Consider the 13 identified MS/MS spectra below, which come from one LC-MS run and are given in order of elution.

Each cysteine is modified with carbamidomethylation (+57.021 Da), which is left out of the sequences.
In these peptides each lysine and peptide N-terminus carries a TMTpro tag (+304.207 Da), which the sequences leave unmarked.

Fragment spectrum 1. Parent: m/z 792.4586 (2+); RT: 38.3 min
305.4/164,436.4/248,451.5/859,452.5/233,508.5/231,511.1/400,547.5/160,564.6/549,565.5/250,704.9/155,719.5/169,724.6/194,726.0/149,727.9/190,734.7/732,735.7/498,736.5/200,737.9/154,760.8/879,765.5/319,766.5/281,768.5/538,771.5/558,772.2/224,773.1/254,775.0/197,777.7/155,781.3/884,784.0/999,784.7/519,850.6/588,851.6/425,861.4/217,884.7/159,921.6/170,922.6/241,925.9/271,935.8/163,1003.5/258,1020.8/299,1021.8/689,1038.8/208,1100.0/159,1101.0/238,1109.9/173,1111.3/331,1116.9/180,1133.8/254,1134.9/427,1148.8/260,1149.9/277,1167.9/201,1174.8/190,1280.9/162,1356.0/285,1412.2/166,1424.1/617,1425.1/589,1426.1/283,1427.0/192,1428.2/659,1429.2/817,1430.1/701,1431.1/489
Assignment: MANNDAVLK
Confidence: 99%
Elemental formula: C56[13C]14H120N14[15N]4O20S | Mass error: +1.8 ppm | Backbone bonds with an ion: 5 of 8 | Species: Homo sapiens
Peak labels: b1 (436.4); y1 (451.5); y1 isotope (452.5); y2-17 (547.5); y2 (564.6); y2 isotope (565.5); y4 (734.7); b5 (850.6); b6 (921.6); b7 (1020.8); b8 (1133.8); y8 (1148.8)

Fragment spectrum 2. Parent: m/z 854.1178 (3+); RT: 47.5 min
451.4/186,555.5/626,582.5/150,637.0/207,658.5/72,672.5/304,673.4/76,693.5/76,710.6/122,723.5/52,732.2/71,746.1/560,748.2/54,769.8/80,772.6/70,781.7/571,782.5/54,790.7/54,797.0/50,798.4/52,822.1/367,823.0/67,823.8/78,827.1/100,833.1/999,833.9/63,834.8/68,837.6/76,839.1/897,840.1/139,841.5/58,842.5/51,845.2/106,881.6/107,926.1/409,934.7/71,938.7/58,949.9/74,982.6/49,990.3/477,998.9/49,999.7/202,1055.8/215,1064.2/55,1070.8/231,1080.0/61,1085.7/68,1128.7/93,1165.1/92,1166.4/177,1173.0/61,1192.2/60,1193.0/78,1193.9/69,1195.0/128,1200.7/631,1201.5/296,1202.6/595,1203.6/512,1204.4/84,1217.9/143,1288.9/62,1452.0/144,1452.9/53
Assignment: EKQDYAFACEQMK
Confidence: 99%
Elemental formula: C94[13C]21H181N21[15N]6O33S2 | Mass error: +1.3 ppm | Backbone bonds with an ion: 9 of 12 | Species: Homo sapiens
Peak labels: y1 (451.4); b4^2 (555.5); y2 (582.5); b5^2 (637.0); b6^2 (672.5); y3-17 (693.5); y3 (710.6); b7^2 (746.1); b8-18^2 (772.6); b8^2 (781.7); b10^2 (926.1); y5-17 (982.6); b11^2 (990.3); y5 (999.7); b12^2 (1055.8); y12^2 (1064.2); y6 (1070.8); y7 (1217.9); y8 (1288.9); y9 (1452.0); y9 isotope (1452.9)

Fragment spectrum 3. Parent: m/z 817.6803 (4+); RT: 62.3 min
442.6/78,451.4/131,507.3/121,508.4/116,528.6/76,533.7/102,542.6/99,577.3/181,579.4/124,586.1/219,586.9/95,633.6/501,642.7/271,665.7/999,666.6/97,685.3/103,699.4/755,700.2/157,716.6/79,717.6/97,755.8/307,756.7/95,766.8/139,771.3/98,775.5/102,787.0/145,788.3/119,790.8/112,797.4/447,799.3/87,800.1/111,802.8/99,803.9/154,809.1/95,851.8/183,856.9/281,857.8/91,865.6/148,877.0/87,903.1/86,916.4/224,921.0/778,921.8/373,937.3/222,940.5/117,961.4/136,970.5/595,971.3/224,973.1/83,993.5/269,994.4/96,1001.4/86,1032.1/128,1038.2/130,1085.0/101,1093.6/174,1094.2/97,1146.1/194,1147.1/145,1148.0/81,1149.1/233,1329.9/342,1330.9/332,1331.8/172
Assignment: TTPLQTHSIIISDQVPSDQDAHQYLR
Confidence: 99%
Elemental formula: C136[13C]7H228N38[15N]2O47 | Mass error: +2.0 ppm | Backbone bonds with an ion: 12 of 25 | Species: Homo sapiens
Peak labels: y7-18^2 (442.6); y3 (451.4); b2 (507.3); y4 (579.4); b8^2 (586.1); y11^2 (665.7); y5 (716.6); b4 (717.6); b11^2 (755.8); b12^2 (799.3); b14^2 (921.0); b15^2 (970.5); y17^2 (993.5); b25^3 (1032.1); y11 (1329.9); y11 isotope (1330.9)

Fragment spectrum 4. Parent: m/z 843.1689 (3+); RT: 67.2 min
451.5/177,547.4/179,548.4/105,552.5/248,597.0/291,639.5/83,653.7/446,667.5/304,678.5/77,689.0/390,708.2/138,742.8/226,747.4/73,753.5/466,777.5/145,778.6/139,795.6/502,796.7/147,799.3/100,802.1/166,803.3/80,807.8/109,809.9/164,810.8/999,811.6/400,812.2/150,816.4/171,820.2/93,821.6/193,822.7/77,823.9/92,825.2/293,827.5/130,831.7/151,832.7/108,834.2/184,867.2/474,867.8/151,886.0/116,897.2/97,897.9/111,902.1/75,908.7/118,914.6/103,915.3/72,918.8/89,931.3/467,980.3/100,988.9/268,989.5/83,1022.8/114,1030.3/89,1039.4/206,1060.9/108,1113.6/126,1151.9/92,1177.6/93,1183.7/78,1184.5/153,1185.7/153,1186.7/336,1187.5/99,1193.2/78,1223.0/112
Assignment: KQVEVLAENIQDTK
Confidence: 99%
Elemental formula: C93[13C]21H194N22[15N]6O34 | Mass error: +0.4 ppm | Backbone bonds with an ion: 10 of 13 | Species: Homo sapiens
Peak labels: y1 (451.5); b4^2 (547.4); y2 (552.5); b5^2 (597.0); b6^2 (653.7); y3 (667.5); b7^2 (689.0); b8^2 (753.5); y4-18 (777.5); y4 (795.6); y4 isotope (796.7); b9^2 (810.8); b10^2 (867.2); y5 (908.7); b11^2 (931.3); b12^2 (988.9); y6 (1022.8); b13-18^2 (1030.3); b13^2 (1039.4); y7 (1151.9)

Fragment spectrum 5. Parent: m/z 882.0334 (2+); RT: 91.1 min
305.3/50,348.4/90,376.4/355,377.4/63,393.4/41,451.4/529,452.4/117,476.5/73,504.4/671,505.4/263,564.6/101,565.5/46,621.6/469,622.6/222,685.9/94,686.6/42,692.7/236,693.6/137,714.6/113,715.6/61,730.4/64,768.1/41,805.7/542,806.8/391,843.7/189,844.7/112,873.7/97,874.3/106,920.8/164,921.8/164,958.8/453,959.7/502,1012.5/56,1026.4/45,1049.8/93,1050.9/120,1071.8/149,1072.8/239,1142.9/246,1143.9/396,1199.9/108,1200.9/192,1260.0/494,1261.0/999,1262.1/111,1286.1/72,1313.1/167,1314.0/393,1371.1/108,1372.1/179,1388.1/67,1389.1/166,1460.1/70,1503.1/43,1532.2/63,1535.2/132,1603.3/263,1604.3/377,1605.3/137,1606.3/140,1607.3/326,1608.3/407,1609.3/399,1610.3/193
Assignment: AQPLEDLAGLK
Confidence: 99%
Elemental formula: C67[13C]14H137N15[15N]4O23 | Mass error: +2.1 ppm | Backbone bonds with an ion: 9 of 10 | Species: Homo sapiens
Peak labels: a1 (348.4); b1 (376.4); b1 isotope (377.4); y1 (451.4); y1 isotope (452.4); a2 (476.5); b2 (504.4); b2 isotope (505.4); y2 (564.6); y2 isotope (565.5); y3 (621.6); y3 isotope (622.6); y4 (692.7); y4 isotope (693.6); b4 (714.6); b4 isotope (715.6); y5 (805.7); b5 (843.7); b5 isotope (844.7); y6 (920.8); b6 (958.8); y7 (1049.8); b7 (1071.8); b8 (1142.9); b9 (1199.9); y9 (1260.0); b10 (1313.1); y10 (1388.1)

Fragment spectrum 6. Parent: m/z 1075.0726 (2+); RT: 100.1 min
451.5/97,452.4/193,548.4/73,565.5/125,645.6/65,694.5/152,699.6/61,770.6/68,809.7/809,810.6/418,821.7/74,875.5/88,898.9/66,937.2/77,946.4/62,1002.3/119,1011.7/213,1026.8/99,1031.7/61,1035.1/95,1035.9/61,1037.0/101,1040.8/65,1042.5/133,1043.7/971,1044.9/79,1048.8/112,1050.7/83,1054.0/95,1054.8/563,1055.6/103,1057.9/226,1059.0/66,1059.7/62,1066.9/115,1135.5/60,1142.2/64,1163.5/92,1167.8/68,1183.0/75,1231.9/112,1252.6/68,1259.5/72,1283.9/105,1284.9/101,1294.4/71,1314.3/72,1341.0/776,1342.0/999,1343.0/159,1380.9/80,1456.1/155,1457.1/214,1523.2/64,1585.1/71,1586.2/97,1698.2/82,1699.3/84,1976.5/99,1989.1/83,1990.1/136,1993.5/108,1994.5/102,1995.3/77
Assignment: FLEDGPCQQAAQVLIR
Confidence: 99%
Elemental formula: C88[13C]7H154N24[15N]2O28S | Mass error: -0.7 ppm | Backbone bonds with an ion: 9 of 15 | Species: Homo sapiens
Peak labels: b1 (452.4); b2 (565.5); b3 (694.5); y6 (699.6); y7 (770.6); b4 (809.7); b4 isotope (810.6); y8 (898.9); y9 (1026.8); y11 (1283.9); y11 isotope (1284.9); y12 (1341.0); y13 (1456.1); y14 (1585.1); y15 (1698.2); y15 isotope (1699.3)

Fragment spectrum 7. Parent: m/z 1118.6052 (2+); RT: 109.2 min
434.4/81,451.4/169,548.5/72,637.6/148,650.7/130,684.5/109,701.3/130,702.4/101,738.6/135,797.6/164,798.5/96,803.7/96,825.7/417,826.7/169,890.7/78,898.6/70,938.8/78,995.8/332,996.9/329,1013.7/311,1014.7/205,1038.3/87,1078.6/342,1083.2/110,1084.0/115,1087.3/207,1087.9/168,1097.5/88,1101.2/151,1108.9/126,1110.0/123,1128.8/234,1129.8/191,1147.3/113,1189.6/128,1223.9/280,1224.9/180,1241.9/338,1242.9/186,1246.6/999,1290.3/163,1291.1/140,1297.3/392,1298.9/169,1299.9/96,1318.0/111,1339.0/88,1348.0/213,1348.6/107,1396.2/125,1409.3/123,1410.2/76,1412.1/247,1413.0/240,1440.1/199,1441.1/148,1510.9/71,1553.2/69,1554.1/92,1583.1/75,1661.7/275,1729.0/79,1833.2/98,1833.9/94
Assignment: ESYITDDIGISTWK
Confidence: 99%
Elemental formula: C89[13C]14H160N18[15N]4O32 | Mass error: +1.7 ppm | Backbone bonds with an ion: 11 of 13 | Species: Homo sapiens
Peak labels: b1 (434.4); y2 (637.6); b3 (684.5); y3 (738.6); b4 (797.6); b4 isotope (798.5); y4 (825.7); y4 isotope (826.7); b5 (898.6); y5 (938.8); y6 (995.8); b6 (1013.7); b6 isotope (1014.7); y7 (1108.9); b7 (1128.8); b7 isotope (1129.8); y8 (1223.9); y8 isotope (1224.9); b8 (1241.9); b8 isotope (1242.9); b9 (1298.9); b9 isotope (1299.9); y9 (1339.0); b10 (1412.1); b10 isotope (1413.0); y11 (1553.2)

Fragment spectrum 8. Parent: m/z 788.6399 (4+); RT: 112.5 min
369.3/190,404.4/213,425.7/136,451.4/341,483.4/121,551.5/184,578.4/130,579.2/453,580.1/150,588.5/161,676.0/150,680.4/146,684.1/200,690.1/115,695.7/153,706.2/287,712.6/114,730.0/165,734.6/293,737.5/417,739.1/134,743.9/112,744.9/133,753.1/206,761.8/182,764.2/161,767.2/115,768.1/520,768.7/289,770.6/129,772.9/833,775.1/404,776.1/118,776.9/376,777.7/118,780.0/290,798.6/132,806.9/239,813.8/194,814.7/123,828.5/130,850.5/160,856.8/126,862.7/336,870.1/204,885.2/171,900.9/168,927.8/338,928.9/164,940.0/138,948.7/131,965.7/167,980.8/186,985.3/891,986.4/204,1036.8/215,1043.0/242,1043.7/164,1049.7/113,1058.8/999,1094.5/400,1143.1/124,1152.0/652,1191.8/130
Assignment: VM[Oxidation]EGLDAFDDLM[Oxidation]QHTHIQPWYLR
Confidence: 99%
Elemental formula: C135[13C]7H212N34[15N]2O41S2 | Mass error: +2.4 ppm | Backbone bonds with an ion: 15 of 22 | Species: Homo sapiens
Peak labels: b1 (404.4); y3 (451.4); b2 (551.5); y10^2 (676.0); b3 (680.4); y5 (734.6); b4 (737.5); b11^2 or b17^3 (764.2); y12^2 (813.8); b5 (850.5); y6 (862.7); y13^2 (870.1); y14^2 (927.8); b6 (965.7); y15^2 (985.3); b7 (1036.8); y16^2 (1058.8); y18^2 (1152.0)

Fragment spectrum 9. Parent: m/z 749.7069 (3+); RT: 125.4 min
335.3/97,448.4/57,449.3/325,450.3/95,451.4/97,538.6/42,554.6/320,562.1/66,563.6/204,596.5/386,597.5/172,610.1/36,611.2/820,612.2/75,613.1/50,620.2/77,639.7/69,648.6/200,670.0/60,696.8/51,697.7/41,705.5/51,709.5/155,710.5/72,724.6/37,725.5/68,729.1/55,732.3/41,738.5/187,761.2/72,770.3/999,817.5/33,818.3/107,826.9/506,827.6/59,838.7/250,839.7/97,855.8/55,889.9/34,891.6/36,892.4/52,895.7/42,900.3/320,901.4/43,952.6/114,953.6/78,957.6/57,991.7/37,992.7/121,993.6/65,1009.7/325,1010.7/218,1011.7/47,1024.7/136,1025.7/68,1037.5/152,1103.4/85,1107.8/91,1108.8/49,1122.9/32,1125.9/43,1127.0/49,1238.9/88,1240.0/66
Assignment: TGDFLGETIGNELFNCR
Confidence: 99%
Elemental formula: C91[13C]7H152N24[15N]2O32S | Mass error: +1.2 ppm | Backbone bonds with an ion: 11 of 16 | Species: Homo sapiens
Peak labels: y2 (335.3); y3 (449.3); y3 isotope (450.3); b8-18^2 (554.6); y9^2 (562.1); b8^2 (563.6); y4 (596.5); y4 isotope (597.5); b9-18^2 (611.2); b9^2 (620.2); b10^2 (648.6); y5 (709.5); y5 isotope (710.5); b4 (725.5); b12-18^2 (761.2); b12^2 (770.3); b13^2 (826.9); b5 (838.7); b5 isotope (839.7); b6 (895.7); b14^2 (900.3); y7 (952.6); y7 isotope (953.6); y8 (1009.7); y8 isotope (1010.7); b7 (1024.7); b7 isotope (1025.7); b8-18 (1107.8); b8-18 isotope (1108.8); b8 (1125.9); b9 (1238.9); b9 isotope (1240.0)

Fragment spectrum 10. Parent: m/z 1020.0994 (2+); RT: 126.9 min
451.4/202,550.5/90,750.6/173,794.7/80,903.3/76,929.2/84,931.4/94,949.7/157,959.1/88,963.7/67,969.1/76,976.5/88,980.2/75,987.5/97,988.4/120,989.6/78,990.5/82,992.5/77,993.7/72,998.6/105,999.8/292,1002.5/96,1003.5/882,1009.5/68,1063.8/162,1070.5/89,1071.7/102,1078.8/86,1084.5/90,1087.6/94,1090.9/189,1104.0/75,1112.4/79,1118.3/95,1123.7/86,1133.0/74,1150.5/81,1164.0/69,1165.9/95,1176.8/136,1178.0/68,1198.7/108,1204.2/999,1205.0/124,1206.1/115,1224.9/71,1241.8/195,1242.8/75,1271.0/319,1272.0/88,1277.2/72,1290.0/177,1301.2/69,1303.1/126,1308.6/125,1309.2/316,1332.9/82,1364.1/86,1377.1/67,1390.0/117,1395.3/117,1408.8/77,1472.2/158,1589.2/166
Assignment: LEESADNILSIVK
Confidence: 99%
Elemental formula: C78[13C]14H157N17[15N]4O29 | Mass error: +1.7 ppm | Backbone bonds with an ion: 9 of 12 | Species: Homo sapiens
Peak labels: y1 (451.4); y2 (550.5); y4 (750.6); b6 (949.7); b7 (1063.8); y7 (1090.9); b8 (1176.8); b8 isotope (1178.0); y9 (1277.2); b9 (1290.0); y10 (1364.1); b10 (1377.1); b12 (1589.2)

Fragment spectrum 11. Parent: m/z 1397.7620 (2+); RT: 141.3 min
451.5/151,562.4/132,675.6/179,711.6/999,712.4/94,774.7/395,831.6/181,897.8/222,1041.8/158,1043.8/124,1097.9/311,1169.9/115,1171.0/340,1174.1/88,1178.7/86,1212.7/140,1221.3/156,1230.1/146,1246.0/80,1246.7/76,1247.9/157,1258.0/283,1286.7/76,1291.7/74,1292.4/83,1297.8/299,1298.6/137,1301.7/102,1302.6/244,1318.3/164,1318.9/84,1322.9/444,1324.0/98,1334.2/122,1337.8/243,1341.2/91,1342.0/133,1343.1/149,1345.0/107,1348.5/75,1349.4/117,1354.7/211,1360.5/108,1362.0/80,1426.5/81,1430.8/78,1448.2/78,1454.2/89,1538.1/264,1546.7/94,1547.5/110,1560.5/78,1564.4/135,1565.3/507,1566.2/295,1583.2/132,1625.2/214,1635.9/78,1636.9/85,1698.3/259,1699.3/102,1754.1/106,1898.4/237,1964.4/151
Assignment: EQIVGPLESPVEDSLWPYK
Confidence: 99%
Elemental formula: C117[13C]14H202N24[15N]4O38 | Mass error: +0.3 ppm | Backbone bonds with an ion: 14 of 18 | Species: Homo sapiens
Peak labels: y1 (451.5); b2 (562.4); b3 (675.6); y3 (711.6); b4 (774.7); b5 (831.6); y4 (897.8); b7 (1041.8); y6 (1097.9); b8 (1171.0); y7 (1212.7); b9 (1258.0); y8 (1342.0); b10 (1354.7); b11 (1454.2); y10 (1538.1); b12 (1583.2); y11 (1625.2); b13 (1698.3); b13 isotope (1699.3); y12 (1754.1); b15 (1898.4); y14 (1964.4)

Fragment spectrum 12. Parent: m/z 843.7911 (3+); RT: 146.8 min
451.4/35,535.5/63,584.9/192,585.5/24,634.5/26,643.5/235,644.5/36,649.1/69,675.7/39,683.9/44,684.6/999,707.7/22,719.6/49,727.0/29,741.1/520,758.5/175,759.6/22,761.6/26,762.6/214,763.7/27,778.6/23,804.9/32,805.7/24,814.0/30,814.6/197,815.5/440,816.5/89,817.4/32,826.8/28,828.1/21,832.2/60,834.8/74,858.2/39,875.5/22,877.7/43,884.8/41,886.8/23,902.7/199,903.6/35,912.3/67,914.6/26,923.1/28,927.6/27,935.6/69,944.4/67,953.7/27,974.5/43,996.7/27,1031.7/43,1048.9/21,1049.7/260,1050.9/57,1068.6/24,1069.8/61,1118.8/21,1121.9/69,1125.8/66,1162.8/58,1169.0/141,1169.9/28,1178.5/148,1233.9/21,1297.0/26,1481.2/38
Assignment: LTDQPPLVQAIFSGDPEEIR
Confidence: 99%
Elemental formula: C107[13C]7H182N26[15N]2O36 | Mass error: +2.7 ppm | Backbone bonds with an ion: 13 of 19 | Species: Homo sapiens
Peak labels: b3 (634.5); y5 (643.5); y5 isotope (644.5); b10^2 (684.6); b11^2 (741.1); y6 (758.5); y6 isotope (759.6); b4 (762.6); b4 isotope (763.7); b12^2 (814.6); y7 (815.5); y7 isotope (816.5); b13^2 (858.2); y16^2 (884.8); b14^2 (886.8); y8 (902.7); y8 isotope (903.6); b15^2 (944.4); y9-18 (1031.7); y9 (1049.7); y9 isotope (1050.9); b7 (1069.8); b18^2 (1121.9); y10 (1162.8); b8 (1169.0); b8 isotope (1169.9); b19^2 (1178.5); y11 (1233.9); b9 (1297.0); b11 (1481.2)

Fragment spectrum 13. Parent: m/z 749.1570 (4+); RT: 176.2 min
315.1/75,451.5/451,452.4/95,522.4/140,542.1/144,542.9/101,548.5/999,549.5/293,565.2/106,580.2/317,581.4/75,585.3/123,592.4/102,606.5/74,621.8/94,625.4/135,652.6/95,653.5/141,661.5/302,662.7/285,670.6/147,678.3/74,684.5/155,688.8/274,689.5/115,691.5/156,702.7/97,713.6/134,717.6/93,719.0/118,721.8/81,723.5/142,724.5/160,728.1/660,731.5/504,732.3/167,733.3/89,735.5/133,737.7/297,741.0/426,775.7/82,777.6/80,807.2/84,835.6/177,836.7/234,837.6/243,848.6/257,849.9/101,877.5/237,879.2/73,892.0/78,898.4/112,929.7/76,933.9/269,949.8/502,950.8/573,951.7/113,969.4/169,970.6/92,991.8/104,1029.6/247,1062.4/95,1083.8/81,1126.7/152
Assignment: FFLEEIQLGEELLAQGEYEK
Confidence: 90%
Elemental formula: C126[13C]14H215N25[15N]4O42 | Mass error: +2.0 ppm | Backbone bonds with an ion: 8 of 19 | Species: Homo sapiens
Peak labels: y1 (451.5); y2 (580.2); b7^2 (606.5); y9^2 (678.3); a3 (684.5); y11^2 (807.2); y12^2 (835.6); y13^2 (892.0); y5 (929.7); b14^2 (969.4)

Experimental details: The sample is from Homo sapiens. The study maps protein targets of stereochemically defined, alkyne-tagged tryptoline acrylamide electrophiles (stereoprobes) in human cancer cells. It combines protein-directed and cysteine-directed activity-based protein profiling of compound-treated cells. Each run appears to combine several compound treatments in one multiplexed sample. Human cancer cells treated with alkynylated stereoprobes; labelled proteins enriched and analysed by multiplexed chemoproteomic LC-MS/MS on Orbitrap Fusion/Eclipse. Experimental condition: strain: Ramos; material: cells. Digestion: trypsin. These are CID spectra. The fragment scans are low resolution (about ±0.5 m/z).